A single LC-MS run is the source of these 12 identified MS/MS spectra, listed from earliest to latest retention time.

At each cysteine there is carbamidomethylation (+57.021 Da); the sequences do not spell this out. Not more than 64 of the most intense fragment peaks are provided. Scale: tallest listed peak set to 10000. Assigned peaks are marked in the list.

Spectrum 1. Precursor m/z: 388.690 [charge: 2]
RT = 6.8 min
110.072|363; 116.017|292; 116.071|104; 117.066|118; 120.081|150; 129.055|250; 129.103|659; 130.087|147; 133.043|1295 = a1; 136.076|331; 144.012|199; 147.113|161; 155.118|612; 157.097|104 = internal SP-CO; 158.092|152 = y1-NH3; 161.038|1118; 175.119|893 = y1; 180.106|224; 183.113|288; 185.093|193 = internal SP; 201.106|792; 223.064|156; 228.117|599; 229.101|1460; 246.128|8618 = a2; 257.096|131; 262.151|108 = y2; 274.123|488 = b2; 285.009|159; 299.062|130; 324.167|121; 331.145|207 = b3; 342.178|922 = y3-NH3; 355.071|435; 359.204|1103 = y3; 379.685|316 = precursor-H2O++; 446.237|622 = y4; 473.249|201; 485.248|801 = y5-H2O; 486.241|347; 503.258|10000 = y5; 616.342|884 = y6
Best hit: CIGSPSR (prob. 99%)

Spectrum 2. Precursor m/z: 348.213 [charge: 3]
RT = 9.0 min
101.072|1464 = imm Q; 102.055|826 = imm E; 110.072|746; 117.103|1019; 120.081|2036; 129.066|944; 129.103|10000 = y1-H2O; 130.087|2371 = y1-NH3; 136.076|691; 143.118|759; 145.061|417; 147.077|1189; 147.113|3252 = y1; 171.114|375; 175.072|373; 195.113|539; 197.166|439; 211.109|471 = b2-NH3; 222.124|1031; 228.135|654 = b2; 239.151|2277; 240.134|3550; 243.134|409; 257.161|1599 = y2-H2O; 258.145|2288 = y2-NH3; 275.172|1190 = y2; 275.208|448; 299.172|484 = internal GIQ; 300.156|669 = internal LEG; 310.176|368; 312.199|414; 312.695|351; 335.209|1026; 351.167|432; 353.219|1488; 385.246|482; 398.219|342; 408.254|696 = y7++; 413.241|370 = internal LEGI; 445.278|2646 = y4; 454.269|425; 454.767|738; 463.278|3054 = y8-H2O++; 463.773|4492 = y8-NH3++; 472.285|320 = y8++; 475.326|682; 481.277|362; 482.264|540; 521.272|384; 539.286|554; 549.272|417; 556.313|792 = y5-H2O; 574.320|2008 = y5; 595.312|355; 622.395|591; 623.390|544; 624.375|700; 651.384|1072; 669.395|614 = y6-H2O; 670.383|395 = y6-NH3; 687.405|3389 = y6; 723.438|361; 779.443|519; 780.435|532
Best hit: VQKLEGIQK (prob. 99%)

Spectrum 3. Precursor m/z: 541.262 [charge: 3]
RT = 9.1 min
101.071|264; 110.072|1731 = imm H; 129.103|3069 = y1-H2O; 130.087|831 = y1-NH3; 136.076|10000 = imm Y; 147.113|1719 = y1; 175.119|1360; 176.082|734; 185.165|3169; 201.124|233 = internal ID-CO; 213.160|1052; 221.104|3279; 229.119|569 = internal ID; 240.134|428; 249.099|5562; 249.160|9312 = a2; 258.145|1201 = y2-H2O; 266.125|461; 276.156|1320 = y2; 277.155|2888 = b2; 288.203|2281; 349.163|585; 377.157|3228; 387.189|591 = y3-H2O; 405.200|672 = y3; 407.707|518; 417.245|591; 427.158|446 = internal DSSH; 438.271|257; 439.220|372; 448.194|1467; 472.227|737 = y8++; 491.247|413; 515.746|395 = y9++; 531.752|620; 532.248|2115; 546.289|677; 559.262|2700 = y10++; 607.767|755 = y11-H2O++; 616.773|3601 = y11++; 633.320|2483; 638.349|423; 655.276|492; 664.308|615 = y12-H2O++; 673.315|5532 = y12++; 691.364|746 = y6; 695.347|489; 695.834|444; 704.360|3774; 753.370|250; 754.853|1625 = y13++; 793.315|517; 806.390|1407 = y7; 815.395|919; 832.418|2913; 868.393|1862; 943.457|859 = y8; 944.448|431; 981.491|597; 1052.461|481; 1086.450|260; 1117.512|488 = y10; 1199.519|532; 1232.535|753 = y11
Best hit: LYIDSSHDSAKEEK (prob. 99%)

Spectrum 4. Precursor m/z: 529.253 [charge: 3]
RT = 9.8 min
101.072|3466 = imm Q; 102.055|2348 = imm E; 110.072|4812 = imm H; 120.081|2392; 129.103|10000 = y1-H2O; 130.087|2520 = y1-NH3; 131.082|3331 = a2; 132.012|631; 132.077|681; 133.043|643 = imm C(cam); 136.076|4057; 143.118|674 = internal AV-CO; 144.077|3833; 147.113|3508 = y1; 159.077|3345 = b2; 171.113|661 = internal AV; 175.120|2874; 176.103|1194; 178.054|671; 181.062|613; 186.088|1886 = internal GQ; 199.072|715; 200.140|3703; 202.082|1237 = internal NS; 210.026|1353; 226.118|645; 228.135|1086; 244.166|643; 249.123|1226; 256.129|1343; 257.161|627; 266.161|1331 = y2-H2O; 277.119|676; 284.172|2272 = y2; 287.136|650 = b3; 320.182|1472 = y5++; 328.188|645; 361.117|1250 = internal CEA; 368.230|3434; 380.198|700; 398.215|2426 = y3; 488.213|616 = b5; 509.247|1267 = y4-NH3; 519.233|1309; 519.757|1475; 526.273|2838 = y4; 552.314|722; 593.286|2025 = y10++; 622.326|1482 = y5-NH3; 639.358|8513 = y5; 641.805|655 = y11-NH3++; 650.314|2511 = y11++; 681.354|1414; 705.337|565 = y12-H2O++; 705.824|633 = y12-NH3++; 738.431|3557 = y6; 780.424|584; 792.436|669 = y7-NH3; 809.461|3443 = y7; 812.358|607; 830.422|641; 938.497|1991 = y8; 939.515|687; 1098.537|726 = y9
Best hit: TGQNSCEAVLQNHK (prob. 99%)

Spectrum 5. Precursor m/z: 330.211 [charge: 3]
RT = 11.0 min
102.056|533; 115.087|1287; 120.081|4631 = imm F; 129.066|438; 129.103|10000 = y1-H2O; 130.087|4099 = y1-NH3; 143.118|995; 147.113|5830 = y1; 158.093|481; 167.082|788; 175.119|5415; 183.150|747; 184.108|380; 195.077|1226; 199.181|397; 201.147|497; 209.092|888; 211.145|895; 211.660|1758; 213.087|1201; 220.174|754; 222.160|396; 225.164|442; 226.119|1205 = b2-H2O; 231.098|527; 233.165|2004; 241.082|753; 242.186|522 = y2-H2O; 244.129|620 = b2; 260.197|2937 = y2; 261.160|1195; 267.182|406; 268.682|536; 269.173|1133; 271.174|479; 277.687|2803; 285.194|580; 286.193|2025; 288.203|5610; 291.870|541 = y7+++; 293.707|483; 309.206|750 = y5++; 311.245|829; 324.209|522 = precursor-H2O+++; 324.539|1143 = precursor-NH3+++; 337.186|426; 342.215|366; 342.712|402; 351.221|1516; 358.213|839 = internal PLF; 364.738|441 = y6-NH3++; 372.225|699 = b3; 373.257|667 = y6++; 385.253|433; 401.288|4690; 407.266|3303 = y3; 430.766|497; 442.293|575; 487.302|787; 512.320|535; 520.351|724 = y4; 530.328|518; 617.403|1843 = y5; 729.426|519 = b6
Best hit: DKKPLFLK (prob. 99%)

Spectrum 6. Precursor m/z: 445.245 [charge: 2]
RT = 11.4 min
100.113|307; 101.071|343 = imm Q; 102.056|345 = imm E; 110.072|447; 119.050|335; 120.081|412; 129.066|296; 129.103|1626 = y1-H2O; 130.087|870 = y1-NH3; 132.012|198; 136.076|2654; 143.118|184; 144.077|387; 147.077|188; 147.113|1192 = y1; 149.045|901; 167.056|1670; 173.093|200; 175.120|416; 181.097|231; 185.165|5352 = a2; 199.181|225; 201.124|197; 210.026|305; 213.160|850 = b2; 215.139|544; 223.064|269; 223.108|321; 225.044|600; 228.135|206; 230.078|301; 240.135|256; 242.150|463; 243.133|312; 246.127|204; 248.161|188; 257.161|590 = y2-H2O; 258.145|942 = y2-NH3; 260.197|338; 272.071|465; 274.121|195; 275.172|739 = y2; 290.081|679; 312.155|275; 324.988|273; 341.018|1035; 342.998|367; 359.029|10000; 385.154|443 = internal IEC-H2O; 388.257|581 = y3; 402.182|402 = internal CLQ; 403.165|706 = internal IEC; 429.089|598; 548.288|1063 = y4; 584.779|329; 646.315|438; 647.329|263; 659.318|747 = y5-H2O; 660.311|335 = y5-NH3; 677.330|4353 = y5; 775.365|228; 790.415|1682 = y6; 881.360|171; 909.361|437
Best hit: VIECLQK (prob. 99%)

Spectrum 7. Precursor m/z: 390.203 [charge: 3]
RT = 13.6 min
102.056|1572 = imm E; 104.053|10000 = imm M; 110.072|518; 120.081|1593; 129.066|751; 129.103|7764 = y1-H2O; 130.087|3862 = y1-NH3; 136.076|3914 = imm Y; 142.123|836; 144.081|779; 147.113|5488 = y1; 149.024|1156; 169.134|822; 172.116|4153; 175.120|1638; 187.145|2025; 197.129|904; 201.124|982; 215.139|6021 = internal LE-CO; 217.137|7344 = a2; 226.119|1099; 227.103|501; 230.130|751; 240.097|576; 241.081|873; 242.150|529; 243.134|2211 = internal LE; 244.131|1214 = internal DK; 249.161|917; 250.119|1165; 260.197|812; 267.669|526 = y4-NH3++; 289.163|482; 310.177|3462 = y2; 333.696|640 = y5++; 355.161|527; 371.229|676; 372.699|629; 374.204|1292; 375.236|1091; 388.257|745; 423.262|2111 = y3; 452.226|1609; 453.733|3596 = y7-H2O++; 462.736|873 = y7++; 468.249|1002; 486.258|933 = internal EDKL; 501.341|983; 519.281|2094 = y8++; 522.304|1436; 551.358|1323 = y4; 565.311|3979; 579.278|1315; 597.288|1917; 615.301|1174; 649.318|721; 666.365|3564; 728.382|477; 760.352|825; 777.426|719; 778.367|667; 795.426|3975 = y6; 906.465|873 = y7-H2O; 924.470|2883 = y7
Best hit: MLEEDKLYK (prob. 99%)

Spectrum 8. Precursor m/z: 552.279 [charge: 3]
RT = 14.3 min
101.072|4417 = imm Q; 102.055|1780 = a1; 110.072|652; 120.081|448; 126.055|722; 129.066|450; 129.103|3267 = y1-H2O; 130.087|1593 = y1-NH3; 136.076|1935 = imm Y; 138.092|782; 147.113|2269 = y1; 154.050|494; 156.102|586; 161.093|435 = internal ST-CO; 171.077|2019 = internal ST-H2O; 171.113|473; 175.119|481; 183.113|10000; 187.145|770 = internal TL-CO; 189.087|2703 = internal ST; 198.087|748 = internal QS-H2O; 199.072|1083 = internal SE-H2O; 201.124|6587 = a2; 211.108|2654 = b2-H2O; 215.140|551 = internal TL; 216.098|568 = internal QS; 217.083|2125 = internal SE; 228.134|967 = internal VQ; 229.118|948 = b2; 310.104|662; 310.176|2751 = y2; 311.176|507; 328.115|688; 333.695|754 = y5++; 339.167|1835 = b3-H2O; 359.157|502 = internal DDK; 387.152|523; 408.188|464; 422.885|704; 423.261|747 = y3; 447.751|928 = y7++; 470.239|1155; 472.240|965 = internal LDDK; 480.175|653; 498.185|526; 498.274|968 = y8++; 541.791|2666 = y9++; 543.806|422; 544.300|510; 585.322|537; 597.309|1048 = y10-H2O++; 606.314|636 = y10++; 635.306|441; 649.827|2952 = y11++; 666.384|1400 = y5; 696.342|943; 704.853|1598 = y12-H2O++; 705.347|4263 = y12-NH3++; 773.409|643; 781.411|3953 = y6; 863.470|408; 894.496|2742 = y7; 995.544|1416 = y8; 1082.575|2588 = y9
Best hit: EVQSESTLDDKIYK (prob. 99%)

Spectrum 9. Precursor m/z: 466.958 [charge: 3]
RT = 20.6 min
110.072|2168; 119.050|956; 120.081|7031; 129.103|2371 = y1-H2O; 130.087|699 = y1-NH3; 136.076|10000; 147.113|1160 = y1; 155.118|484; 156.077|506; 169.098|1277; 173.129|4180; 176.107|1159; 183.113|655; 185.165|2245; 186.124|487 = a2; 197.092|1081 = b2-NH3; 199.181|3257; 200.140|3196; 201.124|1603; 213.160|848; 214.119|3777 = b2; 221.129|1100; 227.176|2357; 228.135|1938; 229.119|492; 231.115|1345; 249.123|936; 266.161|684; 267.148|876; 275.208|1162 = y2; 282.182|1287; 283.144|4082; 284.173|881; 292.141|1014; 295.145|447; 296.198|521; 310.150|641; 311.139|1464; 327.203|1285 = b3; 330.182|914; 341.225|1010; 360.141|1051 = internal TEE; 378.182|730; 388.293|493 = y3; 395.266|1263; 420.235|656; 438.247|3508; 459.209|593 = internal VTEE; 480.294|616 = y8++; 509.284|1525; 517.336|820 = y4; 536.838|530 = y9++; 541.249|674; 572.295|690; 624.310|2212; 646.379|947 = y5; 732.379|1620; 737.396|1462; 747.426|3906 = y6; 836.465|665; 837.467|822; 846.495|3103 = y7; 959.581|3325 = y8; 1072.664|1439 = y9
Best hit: VNIILVTEEIKK (prob. 99%)
Probably mixed in: YFFTVIDAPGHK, 3+, precursor 465.58. Ions: 284.173 y2, 311.139 b2, 438.247 y4, 509.284 y5, 624.310 y6, 737.396 y7, 836.465 y8

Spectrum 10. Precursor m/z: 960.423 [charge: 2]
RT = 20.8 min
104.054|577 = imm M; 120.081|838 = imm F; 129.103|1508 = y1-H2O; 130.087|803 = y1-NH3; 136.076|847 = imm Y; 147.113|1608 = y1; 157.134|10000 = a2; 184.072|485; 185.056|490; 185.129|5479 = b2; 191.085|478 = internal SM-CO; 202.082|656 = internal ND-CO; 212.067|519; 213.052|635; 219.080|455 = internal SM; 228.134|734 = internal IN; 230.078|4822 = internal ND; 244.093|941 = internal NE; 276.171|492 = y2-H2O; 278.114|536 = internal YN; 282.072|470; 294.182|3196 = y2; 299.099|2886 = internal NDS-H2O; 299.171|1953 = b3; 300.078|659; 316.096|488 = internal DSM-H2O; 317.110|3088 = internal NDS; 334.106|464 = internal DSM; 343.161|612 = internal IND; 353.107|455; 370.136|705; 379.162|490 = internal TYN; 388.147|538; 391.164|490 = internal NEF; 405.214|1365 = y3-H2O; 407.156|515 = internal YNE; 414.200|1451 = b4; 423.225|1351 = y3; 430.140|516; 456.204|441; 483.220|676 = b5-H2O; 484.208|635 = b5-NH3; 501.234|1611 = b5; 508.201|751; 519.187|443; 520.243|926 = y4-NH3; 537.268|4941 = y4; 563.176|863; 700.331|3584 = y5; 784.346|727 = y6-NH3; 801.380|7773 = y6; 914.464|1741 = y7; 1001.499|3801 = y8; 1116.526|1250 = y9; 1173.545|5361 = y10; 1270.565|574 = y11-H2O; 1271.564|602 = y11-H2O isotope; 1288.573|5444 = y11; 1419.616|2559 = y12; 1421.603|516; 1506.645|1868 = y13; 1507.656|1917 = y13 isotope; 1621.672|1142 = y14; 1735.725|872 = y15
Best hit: AINDSMDGDSITYNEFK (prob. 99%)

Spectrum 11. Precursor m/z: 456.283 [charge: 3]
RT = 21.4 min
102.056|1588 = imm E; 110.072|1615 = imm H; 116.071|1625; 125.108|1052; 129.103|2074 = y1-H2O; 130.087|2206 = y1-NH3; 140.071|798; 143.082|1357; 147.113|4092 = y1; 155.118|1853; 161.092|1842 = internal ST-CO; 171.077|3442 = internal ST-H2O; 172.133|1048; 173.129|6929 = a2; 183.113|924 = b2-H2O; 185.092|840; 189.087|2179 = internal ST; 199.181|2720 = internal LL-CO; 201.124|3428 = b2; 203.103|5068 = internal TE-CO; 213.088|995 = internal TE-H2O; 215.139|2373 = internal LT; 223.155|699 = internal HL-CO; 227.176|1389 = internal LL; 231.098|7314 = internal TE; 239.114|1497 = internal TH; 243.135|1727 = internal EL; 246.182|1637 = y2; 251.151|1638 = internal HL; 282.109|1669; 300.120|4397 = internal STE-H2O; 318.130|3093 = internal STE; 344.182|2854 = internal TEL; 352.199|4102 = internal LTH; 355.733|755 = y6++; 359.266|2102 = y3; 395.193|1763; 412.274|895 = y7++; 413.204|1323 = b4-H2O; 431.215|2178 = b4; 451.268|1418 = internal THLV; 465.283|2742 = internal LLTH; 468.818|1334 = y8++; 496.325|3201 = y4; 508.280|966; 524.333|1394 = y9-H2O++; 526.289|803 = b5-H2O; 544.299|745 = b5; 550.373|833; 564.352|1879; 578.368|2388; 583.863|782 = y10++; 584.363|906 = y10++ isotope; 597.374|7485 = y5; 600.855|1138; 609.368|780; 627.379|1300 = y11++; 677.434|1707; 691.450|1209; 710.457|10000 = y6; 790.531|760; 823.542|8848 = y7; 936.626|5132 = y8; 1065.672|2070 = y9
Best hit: LSTELLLTHLVK (prob. 99%)

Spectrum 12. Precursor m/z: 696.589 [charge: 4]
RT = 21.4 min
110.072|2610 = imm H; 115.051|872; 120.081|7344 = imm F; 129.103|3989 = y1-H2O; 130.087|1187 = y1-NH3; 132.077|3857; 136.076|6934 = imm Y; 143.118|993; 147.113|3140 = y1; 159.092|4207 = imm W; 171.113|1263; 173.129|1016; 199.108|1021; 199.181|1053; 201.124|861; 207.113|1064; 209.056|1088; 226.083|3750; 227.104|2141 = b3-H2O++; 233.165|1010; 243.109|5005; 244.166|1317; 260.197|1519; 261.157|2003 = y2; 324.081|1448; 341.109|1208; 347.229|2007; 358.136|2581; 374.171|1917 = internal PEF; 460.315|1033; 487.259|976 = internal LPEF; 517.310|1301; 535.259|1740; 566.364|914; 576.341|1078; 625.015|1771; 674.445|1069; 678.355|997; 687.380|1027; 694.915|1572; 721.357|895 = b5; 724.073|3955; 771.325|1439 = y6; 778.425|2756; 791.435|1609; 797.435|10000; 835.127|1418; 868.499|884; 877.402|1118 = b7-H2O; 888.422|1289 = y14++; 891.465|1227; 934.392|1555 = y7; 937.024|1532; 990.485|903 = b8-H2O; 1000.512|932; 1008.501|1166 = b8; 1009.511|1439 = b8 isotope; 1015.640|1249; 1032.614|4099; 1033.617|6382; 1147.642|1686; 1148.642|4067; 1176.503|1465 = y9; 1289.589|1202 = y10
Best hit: WFHHISSLPEFILNQYDEEHNK (prob. 90%)

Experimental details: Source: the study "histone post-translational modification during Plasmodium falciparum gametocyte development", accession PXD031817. Taxon: Plasmodium falciparum 3D7. Sample details: strain: 3D7; material: gametocytes; extract: acid-extracted histones, in-gel digest. Peptides were generated by digestion with trypsin. Instrument: Q Exactive Plus.